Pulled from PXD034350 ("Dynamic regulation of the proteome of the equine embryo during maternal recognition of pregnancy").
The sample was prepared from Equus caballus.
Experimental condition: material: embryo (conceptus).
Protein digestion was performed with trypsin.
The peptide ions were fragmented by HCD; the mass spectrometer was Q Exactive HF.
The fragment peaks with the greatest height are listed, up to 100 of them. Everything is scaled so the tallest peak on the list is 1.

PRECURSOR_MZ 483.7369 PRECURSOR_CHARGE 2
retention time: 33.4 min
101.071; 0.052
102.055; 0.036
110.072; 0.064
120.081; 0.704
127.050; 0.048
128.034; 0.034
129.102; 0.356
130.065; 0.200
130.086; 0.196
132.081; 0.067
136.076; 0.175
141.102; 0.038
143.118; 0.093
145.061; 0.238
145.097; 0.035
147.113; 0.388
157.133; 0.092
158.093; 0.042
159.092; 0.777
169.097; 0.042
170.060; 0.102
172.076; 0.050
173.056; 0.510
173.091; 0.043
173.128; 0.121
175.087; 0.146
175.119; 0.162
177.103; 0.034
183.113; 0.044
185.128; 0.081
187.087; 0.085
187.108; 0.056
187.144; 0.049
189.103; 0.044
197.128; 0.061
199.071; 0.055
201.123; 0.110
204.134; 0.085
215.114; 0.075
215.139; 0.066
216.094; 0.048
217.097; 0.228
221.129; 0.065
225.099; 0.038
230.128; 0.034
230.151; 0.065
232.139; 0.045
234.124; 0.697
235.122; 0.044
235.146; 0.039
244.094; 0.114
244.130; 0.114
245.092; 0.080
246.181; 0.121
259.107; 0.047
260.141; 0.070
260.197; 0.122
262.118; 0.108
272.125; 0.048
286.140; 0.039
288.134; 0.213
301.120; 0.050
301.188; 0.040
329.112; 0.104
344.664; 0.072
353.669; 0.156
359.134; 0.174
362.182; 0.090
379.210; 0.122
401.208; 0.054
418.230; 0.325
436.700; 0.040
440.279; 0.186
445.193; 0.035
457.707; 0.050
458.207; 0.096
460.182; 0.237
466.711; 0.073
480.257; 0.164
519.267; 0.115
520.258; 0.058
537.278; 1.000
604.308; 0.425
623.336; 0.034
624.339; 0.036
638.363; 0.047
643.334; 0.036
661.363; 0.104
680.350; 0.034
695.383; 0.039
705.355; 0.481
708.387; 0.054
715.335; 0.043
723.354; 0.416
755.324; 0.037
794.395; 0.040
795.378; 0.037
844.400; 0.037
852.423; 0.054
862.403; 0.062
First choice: NFTWD(cam)VK
Match probability: 90%
Mods: carbamidomethylation on D5
Elemental formula: C45H63N11O13
Calculated monoisotopic mass: 965.4607 Da
Precursor mass error: -1.5 ppm
Explained intensity: 37%
Taxon: Equus caballus
Order not fixed by the main ion series: none
Ion assignments: immonium F (120.081), y1-H2O (129.102), y1-NH3 (130.086), y1 (147.113), immonium W (159.092), a2 (234.124), b2-NH3 (245.092), y2 (246.181), b2 (262.118), y3 (418.230), TWD(cam) internal (460.182), y4 (604.308), y5 (705.355), y6 (852.423)